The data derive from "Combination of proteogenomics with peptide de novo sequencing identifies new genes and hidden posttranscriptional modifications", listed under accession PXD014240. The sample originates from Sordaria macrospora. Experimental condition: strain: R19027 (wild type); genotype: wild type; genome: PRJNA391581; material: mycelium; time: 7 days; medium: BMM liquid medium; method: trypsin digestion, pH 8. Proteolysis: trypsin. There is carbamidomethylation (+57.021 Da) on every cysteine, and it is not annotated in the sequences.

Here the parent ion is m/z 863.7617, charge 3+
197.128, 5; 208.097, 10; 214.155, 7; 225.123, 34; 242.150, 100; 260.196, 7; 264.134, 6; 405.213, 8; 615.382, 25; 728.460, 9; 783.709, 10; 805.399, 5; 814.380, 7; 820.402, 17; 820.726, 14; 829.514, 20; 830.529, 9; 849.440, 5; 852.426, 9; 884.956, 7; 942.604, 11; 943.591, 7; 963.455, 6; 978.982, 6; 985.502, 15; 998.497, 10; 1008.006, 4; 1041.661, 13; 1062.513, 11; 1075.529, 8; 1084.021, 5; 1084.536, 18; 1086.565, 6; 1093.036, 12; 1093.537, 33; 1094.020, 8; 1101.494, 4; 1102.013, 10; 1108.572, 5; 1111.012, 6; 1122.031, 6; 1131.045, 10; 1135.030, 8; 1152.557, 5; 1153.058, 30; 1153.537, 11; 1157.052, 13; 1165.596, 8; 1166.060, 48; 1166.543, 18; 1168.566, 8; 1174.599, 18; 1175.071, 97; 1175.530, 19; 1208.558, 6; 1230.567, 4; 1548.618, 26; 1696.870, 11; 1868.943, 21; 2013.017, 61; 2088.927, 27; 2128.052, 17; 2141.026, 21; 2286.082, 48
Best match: IQYGDGSTASGTVGTDVITLGGLQIK and a calcium ion in place of two protons (+37.947 Da), position not fixed by the fragments (prob. 90%)
Source protein: Peptidase A1 domain-containing protein (SMACR_07843, A0A8S8ZLD4)
Species: Sordaria macrospora
Neutral mass: 2588.263 Da
Interpreted peaks: a2 214.16, b2-NH3 225.12, b2 242.15, y2 260.20, b3 405.21, y6 615.38, y7 728.46, y8 829.51, y9 942.60, y21-NH3^2+ 998.50, y10 1041.66, y23-H2O^2+ 1084.02, y23-NH3^2+ 1084.54, y23^2+ 1093.04, y24-NH3^2+ 1166.06, b16 1548.62, y17 1696.87, y19 1868.94, y21 2013.02, b22 2088.93, y22 2128.05